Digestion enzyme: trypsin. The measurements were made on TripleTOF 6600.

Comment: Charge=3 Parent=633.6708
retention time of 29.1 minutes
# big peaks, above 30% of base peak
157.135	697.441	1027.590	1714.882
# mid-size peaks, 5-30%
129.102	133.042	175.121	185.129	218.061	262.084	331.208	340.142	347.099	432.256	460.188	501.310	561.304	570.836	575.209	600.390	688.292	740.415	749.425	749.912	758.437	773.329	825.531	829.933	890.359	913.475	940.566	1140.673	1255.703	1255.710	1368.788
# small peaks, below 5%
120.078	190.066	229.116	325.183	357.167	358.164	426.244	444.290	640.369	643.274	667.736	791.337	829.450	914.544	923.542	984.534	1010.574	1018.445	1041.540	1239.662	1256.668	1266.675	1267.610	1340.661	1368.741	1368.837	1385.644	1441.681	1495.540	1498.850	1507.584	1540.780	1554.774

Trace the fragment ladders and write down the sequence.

The precursor sits at m/z 633.6708 with charge 3+, so the neutral mass is 1897.991 Da.

Stepping through the y ions from the C-terminus, beginning from water plus a proton (19.018):
y1 175.121: +156.103 = R
y? 331.208: +156.087 = perhaps R, or G + V (order unknown)
y? 444.290: +113.082 = L/I
y? 501.310: +57.020 = G
y? 600.390: +99.080 = V
y? 697.441: +97.051 = P
y? 825.531: +128.090 = K
y? 940.566: +115.035 = D
y? 1027.590: +87.024 = S
y? 1140.673: +113.083 = L/I
y? 1255.703: +115.030 = D
y? 1368.788: +113.085 = L/I
y? 1714.882: +346.094 = perhaps C(+57.02) + W (order unknown)
MH+ - last y ion: 184.12 = perhaps A + L/I (order unknown)

The steps fix [184.12][346.094]LDLSDKPVGL[156.087]R, where a mass stands for residues that they leave open. Mass does not tell L from I, so L stands for either.

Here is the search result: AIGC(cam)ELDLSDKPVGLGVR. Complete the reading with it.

Gap 184.12 -> AI (184.121)
Gap 346.094 -> GC(cam)E (346.095)
Gap 156.087 -> GV (156.090)
The whole peptide comes to 1897.993 Da, against 1897.991 measured.

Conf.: very strong
Fragment ions: [(175.121, "y1"), (331.208, "y3"), (444.290, "y4"), (501.310, "y5"), (600.390, "y6"), (697.441, "y7"), (825.531, "y8"), (940.566, "y9"), (1027.590, "y10"), (1140.673, "y11"), (570.836, "y11++"), (1255.703, "y12"), (1368.788, "y13"), (749.425, "y14++"), (1714.882, "y16"), (185.129, "b2"), (923.542, "y9-NH3"), (1010.574, "y10-NH3"), (740.415, "y14-H2O++"), (157.135, "a2"), (190.066, "int GC(cam)-CO"), (218.061, "int GC(cam)"), (358.164, "int ELD"), (460.188, "int IGC(cam)E"), (133.042, "Imm-C(cam)")]